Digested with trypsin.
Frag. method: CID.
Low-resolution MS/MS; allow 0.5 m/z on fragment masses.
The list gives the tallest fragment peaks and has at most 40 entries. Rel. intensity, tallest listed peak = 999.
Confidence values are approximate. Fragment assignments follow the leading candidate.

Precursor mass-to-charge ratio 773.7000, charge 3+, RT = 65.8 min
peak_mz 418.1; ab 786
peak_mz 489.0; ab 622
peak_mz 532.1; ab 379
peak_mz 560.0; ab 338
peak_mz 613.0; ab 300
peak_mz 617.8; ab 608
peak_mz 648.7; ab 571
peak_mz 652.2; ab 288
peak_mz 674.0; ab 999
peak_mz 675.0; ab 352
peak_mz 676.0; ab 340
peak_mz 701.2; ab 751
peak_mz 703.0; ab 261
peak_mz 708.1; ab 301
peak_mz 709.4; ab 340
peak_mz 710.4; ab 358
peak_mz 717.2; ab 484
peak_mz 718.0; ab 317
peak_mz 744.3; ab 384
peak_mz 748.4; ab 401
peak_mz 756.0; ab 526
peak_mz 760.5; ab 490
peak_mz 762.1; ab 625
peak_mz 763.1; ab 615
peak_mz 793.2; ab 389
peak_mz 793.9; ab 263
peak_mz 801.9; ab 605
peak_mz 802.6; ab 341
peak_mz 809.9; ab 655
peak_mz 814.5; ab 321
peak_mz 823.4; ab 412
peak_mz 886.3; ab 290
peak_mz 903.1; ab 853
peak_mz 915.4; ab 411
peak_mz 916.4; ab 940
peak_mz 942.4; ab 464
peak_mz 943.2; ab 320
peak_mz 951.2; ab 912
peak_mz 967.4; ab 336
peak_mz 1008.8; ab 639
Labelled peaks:
m/z 674.0: y(6)
m/z 951.2: b(19)++
m/z 903.1: y(17)++
m/z 418.1: y(3)
m/z 701.2: b(6)
m/z 809.9: y(16)++
m/z 489.0: y(4)
m/z 717.2: b(14)++
m/z 823.4: b(16)++
m/z 675.0: y(6) isotope
m/z 560.0: y(5)
m/z 886.3: y(8)
m/z 652.2: y(13)++
Matches: {"GDITQWSIDGSSDAIVNAANER": "90%"}
PTMs: none
Theoretical neutral mass: 2318.0775 Da
Matched intensity: 40%
Observed mass: 2318.078 Da